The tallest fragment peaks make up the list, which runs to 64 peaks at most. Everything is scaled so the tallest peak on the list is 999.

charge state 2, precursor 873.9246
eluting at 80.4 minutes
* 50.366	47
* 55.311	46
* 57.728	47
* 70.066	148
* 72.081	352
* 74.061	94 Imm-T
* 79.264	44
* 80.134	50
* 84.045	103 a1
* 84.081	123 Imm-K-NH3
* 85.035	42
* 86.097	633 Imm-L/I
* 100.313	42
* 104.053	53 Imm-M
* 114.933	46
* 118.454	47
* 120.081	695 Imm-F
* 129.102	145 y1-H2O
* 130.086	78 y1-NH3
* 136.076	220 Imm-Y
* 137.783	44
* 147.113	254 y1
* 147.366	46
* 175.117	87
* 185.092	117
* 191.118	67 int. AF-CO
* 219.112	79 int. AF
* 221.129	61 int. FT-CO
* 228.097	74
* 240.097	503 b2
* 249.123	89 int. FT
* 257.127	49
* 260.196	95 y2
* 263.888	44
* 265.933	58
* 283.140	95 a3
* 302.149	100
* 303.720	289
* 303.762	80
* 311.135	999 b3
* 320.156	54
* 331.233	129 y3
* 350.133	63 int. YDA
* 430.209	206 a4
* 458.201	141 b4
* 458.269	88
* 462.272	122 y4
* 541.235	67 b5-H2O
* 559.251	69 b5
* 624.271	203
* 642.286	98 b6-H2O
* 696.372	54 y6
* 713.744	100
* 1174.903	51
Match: (pyro)-QQAFTTLYDAYMALK
Probability: 99%
Other possibilities: nothing close
Chemical formula: C81H119N17O24S; Monoisotopic mass: 1745.8335 Da; Share of listed intensity explained: 69%; Bonds covered: 9 of 14; Precursor neutral mass: 1745.835 Da

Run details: Species sampled: Fructobacillus tropaeoli. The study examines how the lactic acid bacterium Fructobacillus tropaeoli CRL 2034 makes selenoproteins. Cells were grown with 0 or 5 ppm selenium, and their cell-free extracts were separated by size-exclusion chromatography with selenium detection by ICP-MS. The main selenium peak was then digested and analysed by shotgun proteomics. Recorded for this sample: strain: CRL 2034; material: cell-free extract; medium: MRSf; time: 24 h growth; extract: size-exclusion chromatography selenium peak fraction, trypsin digest. Digestion of the proteins employed trypsin. Instrument and fragmentation method: Q Exactive HF, HCD.